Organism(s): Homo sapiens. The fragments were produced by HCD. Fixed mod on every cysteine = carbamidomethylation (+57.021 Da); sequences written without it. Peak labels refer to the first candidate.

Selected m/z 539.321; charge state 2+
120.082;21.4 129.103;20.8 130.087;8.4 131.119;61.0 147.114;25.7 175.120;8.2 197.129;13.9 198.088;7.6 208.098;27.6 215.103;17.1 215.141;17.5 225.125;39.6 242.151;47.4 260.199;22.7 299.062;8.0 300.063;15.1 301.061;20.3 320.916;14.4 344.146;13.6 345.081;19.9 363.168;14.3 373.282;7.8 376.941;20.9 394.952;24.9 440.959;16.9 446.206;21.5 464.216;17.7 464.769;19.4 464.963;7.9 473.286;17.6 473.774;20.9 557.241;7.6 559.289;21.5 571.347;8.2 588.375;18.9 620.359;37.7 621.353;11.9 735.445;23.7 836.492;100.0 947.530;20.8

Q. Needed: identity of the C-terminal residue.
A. Lysine (K)

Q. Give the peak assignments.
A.
147.114,y1 +K
260.199,y2 +L
373.282,y3 +I
588.375,y5 +NT
735.445,y6 +F
836.492,y7 +T
242.151,b2 +LQ
129.103,y1-H2O
130.087,y1-NH3
571.347,y5-NH3
947.530,y8-NH3
473.774,y8-H2O^2+
225.125,b2-NH3
197.129,internal-TI-H2O
215.141,internal-TI
363.168,internal-TFN
464.216,internal-TFNT
120.082,immonium F

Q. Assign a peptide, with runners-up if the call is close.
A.
1) LQTFNTILK [0.99]

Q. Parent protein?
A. Small ribosomal subunit protein mS39 (PTCD3, Q96EY7), residues 332 to 340.

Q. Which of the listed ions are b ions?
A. b2.